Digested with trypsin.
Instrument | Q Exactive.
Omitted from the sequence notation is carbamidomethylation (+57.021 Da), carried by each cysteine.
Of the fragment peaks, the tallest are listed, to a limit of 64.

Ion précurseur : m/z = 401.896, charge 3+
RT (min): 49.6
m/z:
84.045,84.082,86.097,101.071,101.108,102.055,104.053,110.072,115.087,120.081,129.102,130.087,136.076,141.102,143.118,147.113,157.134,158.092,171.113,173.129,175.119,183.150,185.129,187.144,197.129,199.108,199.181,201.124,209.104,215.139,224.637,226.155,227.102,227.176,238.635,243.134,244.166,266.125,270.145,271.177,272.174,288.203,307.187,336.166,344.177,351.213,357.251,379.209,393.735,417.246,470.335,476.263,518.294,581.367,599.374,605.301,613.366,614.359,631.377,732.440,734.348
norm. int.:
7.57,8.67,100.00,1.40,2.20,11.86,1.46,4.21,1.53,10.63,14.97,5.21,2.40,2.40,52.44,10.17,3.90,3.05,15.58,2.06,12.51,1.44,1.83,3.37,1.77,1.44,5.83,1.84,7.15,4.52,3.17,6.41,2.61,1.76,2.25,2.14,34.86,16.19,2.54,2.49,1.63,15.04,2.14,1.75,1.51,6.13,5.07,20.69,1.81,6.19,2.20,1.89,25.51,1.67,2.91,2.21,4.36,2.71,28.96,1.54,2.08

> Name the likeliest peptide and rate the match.
AHGLPEELLPK (secure, 99%)

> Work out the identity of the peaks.
84.045 -> imm(E-H2O); 84.082 -> imm(K-NH3); 86.097 -> imm(L/I); 101.108 -> imm(K); 102.055 -> imm(E); 110.072 -> imm(H); 129.102 -> y1-H2O; 130.087 -> y1-NH3; 143.118 -> int. GL-CO; 147.113 -> y1; 171.113 -> int. GL; 199.108 -> int. PE-CO; 199.181 -> int. LL-CO; 209.104 -> b2; 215.139 -> int. EL-CO; 226.155 -> y2-H2O; 227.102 -> int. PE; 227.176 -> int. LL; 238.635 -> b5^2+; 243.134 -> int. EL; 244.166 -> y2; 266.125 -> b3; 351.213 -> a4; 357.251 -> y3; 379.209 -> b4; 470.335 -> y4; 476.263 -> b5; 581.367 -> y5-H2O; 599.374 -> y5; 605.301 -> b6; 734.348 -> b7

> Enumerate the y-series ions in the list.
y1, y2, y3, y4 and y5.

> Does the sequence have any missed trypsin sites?
None present.

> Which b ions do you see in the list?
b2, b3, b4, b5, b6 and b7.